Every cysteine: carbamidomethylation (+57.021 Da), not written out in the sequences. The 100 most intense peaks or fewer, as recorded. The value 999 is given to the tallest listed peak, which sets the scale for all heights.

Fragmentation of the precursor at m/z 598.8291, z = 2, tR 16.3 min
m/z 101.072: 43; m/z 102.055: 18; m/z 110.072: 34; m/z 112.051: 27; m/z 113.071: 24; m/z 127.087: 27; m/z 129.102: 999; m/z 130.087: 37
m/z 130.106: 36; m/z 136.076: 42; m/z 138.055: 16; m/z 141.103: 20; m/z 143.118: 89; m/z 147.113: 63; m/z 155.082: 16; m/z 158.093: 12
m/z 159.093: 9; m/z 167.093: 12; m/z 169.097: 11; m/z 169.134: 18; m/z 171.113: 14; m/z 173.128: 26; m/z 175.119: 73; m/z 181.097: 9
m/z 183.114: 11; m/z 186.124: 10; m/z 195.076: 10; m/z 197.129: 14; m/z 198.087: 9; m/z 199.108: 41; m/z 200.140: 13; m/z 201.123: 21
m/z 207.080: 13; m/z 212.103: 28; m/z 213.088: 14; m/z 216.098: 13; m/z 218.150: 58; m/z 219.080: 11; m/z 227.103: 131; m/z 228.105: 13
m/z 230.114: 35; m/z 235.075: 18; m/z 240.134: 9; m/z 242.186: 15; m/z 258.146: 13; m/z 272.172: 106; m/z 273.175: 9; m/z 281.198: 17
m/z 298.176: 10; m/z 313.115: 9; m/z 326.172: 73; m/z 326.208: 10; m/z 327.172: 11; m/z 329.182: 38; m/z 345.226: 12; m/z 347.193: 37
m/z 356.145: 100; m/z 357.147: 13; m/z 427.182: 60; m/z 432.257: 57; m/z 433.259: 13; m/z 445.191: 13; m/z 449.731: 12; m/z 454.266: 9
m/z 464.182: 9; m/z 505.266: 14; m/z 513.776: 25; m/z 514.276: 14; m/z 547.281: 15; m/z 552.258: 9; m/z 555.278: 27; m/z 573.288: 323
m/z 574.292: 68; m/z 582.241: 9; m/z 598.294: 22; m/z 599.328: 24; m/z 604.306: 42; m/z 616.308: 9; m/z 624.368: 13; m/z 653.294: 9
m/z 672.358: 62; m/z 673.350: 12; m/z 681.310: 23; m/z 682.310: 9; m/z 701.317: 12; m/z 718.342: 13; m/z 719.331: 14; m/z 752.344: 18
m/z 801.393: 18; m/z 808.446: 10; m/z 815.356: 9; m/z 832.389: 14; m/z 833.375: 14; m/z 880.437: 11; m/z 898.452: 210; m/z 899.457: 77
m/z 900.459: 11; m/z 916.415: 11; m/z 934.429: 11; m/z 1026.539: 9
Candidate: GLKPEVPEEAK
Probability: 99%
Modifications: none
Chemical formula: C53H89N13O18
Monoisotopic mass: 1195.6449 Da
Precursor error: -1.0 ppm
Explained intensity: 66%
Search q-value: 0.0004
From protein: Ribonuclease R (rnr, A0A177N9S0)
Residues: 259-269
Observed mass: 1195.644 Da
Residues whose order the peaks leave open: G1-L2, P7-E8
Peak assignments: 102.055 is E immonium | 129.102 is y1-H2O | 130.087 is y1-NH3 | 130.106 is y1-H2O iso1 | 143.118 is a2 | 147.113 is y1 | 171.113 is b2 | 200.140 is y2-H2O | 201.123 is y2-NH3 | 218.150 is y2 | 281.198 is b3-H2O | 326.172 is internal PEV | 327.172 is internal PEV iso1 | 329.182 is y3-H2O | 347.193 is y3 | 356.145 is internal PEE | 357.147 is internal PEE iso1 | 427.182 is internal PEEA | 449.731 is y8 2+ | 454.266 is internal KPEV | 505.266 is y9-NH3 2+ | 513.776 is y9 2+ | 514.276 is y9 2+ iso1 | 555.278 is y5-H2O | 573.288 is y5 | 574.292 is y5 iso1 | 624.368 is b6 | 672.358 is y6 | 681.310 is internal PEVPEE | 682.310 is internal PEVPEE iso1 | 801.393 is y7 | 880.437 is y8-H2O | 898.452 is y8 | 899.457 is y8 iso1 | 900.459 is y8 iso2 | 1026.539 is y9

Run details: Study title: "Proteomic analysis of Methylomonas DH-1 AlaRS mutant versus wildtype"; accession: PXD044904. Taxon: Methylomonas sp. Experimental condition: strain: DH-1; material: cells; medium: nitrate mineral salts medium with 20% methane. Digestion of the proteins employed trypsin. The spectra come from Q Exactive Plus, and fragmentation was by HCD.